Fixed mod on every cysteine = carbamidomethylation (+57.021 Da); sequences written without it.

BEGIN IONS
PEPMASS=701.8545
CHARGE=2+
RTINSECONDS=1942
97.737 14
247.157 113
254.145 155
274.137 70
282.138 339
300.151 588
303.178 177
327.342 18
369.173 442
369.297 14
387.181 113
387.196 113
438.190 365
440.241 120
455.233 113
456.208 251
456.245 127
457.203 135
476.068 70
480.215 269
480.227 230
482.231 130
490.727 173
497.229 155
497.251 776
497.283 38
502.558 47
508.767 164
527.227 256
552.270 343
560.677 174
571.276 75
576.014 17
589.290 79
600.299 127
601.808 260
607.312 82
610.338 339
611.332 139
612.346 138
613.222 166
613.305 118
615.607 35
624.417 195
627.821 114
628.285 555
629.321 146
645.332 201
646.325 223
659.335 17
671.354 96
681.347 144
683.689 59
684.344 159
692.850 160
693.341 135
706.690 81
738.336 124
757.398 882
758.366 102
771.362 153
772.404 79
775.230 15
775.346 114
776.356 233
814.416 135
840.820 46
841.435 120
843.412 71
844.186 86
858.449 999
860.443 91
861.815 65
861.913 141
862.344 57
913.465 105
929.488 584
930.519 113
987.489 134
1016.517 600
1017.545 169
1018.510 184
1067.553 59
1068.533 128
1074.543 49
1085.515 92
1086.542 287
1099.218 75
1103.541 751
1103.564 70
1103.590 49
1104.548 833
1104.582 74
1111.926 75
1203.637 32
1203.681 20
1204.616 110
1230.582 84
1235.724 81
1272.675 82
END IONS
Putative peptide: [Acetyl]-ASVSSATFLGHGAR
P(correct): 0.99
Theoretical neutral mass: 1401.7001 Da; Mass error: -4.0 ppm; Bonds covered: 11 of 13; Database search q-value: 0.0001; Order not shown by the fragments: G12-R14
Peak assignments: 274.14: int. SVS, 282.14: b3-H2O, 300.15: b3, 303.18: y3, 369.17: b4-H2O, 387.18: b4, 440.24: y4, 455.23: int. FLGH, 456.21: b5-H2O, 456.25: y9-H2O++, 480.23: y5-NH3, 497.25: y5, 508.77: y10++, 552.27: y11++, 601.81: y12++, 610.34: y6, 628.29: b7-H2O, 645.33: y13++, 692.85: parent-H2O++, 693.34: parent-NH3++, 757.40: y7, 775.35: b8-H2O, 841.44: y8-NH3, 858.45: y8, 929.49: y9, 1016.52: y10, 1086.54: y11-NH3, 1103.56: y11

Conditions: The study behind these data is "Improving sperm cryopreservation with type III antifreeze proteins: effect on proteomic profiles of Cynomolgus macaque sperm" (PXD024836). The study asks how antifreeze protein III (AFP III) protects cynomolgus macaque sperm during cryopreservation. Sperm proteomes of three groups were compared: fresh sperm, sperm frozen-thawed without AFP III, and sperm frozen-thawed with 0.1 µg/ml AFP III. The sample: organism: Macaca fascicularis; material: sperm. The peptides come from proteins digested with trypsin. Acquisition instrument: timsTOF Pro.